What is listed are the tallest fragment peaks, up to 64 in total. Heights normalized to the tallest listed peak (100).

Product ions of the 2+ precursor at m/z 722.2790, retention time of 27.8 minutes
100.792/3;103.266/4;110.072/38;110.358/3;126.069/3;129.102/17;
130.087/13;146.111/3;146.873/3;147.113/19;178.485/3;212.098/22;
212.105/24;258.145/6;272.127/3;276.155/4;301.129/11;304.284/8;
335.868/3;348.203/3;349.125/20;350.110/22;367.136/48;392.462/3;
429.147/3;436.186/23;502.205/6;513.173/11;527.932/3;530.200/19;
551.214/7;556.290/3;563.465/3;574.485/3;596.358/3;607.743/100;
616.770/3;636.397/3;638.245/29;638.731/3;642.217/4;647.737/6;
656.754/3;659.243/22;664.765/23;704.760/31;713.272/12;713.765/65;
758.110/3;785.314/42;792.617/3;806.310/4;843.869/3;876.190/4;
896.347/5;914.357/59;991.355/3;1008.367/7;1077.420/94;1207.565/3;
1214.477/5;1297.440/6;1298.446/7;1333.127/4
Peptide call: DNHYEFSDC[+57.0215]EK
Posterior probability: 99%
Other contenders: none close
Modified residues: carbamidomethylation on C9
Calculated mass: 1442.5409 Da
Protein: Zinc finger protein 33A (ZNF33A, Q06730)
Protein's organism: Homo sapiens
Observed mass: 1442.543 Da
Order not shown by the fragments: none
Ion assignments: 147.113 y1+, 276.155 y2+, 436.186 y3+, 551.214 y4+, 638.245 y5+, 785.314 y6+, 914.357 y7+, 1077.420 y8+, 1214.477 y9+, 607.743 y9++, 664.765 y10++, 367.136 b3+, 530.200 b4+, 659.243 b5+, 806.310 b6+, 1008.367 b8+, 1297.440 b10+, 129.102 y1-H2O+, 130.087 y1-NH3+, 258.145 y2-H2O+, 896.347 y7-H2O+, 349.125 b3-H2O+, 350.110 b3-NH3+, 513.173 b4-NH3+, 642.217 b5-NH3+, 502.205 a4+, 713.272 precursor-H2O++, 713.765 precursor-NH3++, 301.129 int(HY), 110.072 imm(H), 1298.446 b10+ isotope

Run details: The analysed material came from Homo sapiens. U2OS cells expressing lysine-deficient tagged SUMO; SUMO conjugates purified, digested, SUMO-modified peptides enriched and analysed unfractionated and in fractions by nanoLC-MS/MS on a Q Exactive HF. Sample details: strain: U2OS; material: cells; method: Q Exactive HF; fraction: F0. The digesting enzyme was trypsin. Fragmentation: HCD.